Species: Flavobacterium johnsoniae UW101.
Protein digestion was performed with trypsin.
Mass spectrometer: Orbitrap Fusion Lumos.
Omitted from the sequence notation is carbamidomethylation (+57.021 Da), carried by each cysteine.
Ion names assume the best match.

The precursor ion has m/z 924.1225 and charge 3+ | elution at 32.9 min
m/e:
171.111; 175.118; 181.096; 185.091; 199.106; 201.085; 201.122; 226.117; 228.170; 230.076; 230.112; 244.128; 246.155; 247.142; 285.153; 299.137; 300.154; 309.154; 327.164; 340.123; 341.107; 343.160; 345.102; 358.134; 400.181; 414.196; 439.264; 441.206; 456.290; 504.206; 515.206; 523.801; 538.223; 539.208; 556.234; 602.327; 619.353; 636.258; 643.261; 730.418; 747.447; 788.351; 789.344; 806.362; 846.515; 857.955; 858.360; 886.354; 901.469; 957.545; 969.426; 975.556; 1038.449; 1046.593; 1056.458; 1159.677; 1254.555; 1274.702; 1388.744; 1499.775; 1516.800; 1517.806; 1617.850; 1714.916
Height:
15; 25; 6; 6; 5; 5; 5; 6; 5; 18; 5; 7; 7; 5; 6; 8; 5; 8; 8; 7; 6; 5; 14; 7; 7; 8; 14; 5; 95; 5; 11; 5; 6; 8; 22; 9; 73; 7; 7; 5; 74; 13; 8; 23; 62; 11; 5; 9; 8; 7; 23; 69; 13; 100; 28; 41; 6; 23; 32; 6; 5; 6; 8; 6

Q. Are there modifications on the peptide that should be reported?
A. Nope.

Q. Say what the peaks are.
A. y1+ +R 175.118; y2+ +A 246.155; y4+ +PL 456.290; y5+ +Y 619.353; y6+ +K 747.447; y7+ +V 846.515; y8+ +E 975.556; y9+ +A 1046.593; y9++ 523.801; y10+ +L 1159.677; y11+ +D 1274.702; y12+ +N 1388.744; y13+ +Q 1516.800; y14+ +T 1617.850; y15+ +P 1714.916; y15++ 857.955; y16++ +S 901.469; b2+ +GL 171.111; b3+ +N 285.153; b4+ +D 400.181; b5+ +D 515.206; b7+ +KY 806.362; b8+ +Y 969.426; b9+ +S 1056.458; b11+ +PT 1254.555; y4-NH3+ 439.264; y5-NH3+ 602.327; y6-NH3+ 730.418; y8-H2O+ 957.545; y13-NH3+ 1499.775; b7-H2O+ 788.351; b7-NH3+ 789.344; b9-H2O+ 1038.449; internal PT-H2O 181.096; internal SP 185.091; internal PT 199.106; internal AE 201.085; internal VK 228.170; internal ND 230.076; internal TQ 230.112; internal DK 244.128; internal DLA 300.154; internal PTQ-H2O 309.154; internal PTQ 327.164; internal LND 343.160; internal NDD 345.102; internal QND 358.134; internal SPTQ 414.196; internal PTQN 441.206; internal PTQND 556.234; y13+ isotope 1517.806

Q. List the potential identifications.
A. GLNDDKYYSPTQNDLAEVKYPLAR (0.99)